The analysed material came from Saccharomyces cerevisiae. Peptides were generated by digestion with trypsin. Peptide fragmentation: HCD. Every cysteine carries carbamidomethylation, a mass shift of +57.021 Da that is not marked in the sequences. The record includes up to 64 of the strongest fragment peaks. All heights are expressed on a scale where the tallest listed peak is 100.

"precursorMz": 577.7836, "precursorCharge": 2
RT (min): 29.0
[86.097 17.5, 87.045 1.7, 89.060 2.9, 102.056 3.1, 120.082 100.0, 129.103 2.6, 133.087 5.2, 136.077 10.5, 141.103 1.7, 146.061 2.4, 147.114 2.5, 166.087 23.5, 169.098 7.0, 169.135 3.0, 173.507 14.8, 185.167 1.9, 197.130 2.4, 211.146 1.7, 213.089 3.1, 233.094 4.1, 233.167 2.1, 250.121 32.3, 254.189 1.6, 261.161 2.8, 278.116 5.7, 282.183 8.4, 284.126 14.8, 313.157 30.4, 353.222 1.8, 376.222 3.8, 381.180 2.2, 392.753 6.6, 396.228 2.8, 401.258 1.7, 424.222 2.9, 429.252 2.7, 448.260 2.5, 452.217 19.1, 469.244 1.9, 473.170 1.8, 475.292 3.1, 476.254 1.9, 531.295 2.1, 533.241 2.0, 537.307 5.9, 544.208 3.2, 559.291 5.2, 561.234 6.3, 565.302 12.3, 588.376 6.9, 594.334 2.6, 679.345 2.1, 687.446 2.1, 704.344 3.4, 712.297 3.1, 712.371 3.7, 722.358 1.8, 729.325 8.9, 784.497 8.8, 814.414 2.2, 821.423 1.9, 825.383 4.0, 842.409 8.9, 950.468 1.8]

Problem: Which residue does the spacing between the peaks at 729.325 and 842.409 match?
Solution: The peaks are 113.084 apart, matching leucine or isoleucine (L/I) with residue mass 113.084.

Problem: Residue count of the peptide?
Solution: 10 residues long.

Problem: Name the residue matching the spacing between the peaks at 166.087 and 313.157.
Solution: The residue mass of phenylalanine (F) is 147.068, which matches the gap of 147.070.

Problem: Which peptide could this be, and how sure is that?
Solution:
* NYPDAPAIFF, probability 0.99

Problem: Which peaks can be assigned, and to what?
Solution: 86.097 [Imm-L/I]; 120.082 [Imm-F]; 136.077 [Imm-Y]; 141.103 [internal AP-CO]; 166.087 [y1]; 169.098 [internal AP]; 213.089 [internal PD]; 233.167 [internal IF-CO]; 250.121 [a2]; 261.161 [internal IF]; 278.116 [b2]; 282.183 [internal PAI]; 284.126 [internal PDA]; 313.157 [y2]; 353.222 [internal APAI]; 381.180 [internal PDAP]; 429.252 [internal PAIF]; 452.217 [internal PDAPA]; 473.170 [b4-NH3]; 533.241 [a5]; 544.208 [b5-NH3]; 561.234 [b5]; 565.302 [internal PDAPAI]; 594.334 [y5]; 712.297 [b7-NH3]; 729.325 [b7]; 814.414 [a8]; 825.383 [b8-NH3]; 842.409 [b8]

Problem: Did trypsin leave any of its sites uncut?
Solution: No, none.

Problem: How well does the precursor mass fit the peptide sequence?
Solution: Calculated m/z 577.7795 implies an error of +7.1 ppm.

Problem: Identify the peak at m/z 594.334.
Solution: You are looking at y5 at m/z 594.334, which corresponds to the last 5 residues (PAIFF), charge 1+.

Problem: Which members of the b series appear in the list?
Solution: b2, b5, b7 and b8.